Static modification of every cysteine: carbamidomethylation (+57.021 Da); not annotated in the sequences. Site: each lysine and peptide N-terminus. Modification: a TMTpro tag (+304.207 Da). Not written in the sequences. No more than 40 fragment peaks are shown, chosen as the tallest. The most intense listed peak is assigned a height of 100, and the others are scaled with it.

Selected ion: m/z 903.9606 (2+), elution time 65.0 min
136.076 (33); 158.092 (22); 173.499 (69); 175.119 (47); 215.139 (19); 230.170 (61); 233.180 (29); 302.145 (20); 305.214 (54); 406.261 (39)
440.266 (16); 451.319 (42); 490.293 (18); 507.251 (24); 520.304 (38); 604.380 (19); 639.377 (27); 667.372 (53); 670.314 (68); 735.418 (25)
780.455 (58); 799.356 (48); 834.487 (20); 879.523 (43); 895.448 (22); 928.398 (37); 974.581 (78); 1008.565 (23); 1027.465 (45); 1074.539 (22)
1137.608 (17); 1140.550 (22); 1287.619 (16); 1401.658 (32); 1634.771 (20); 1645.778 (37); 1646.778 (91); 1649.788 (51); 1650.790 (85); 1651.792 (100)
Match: TNFLVEEYSTSGR
Chance of being right: 99%
Modified residues: only the fixed ones; Molecular formula: C73[13C]7H124N18[15N]2O27; Calculated mass: 1805.9120 Da; Precursor error: -3.0 ppm; Bonds covered: 9 of 12; Protein match: Sestrin 3 (Sesn3, A0ABK0LZQ4); Precursor neutral mass: 1805.907 Da
Peak assignments:
y1: 175.119
y5: 507.251
y6: 670.314
y7: 799.356
y8: 928.398
y9: 1027.465
y10: 1140.550
y11: 1287.619
y12: 1401.658
b1: 406.261
b2: 520.304
b3: 667.372
b4: 780.455
b5: 879.523
b6: 1008.565
b7: 1137.608
y1-NH3: 158.092
y3-NH3: 302.145
a3: 639.377
p-NH3^2+: 895.448
immonium Y: 136.076
whole tag: 305.214

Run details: The specimen is from Rattus norvegicus. Recorded for this sample: material: whole brain. The peptides result from digestion with trypsin. Instrument: Orbitrap Fusion (fragmentation by HCD).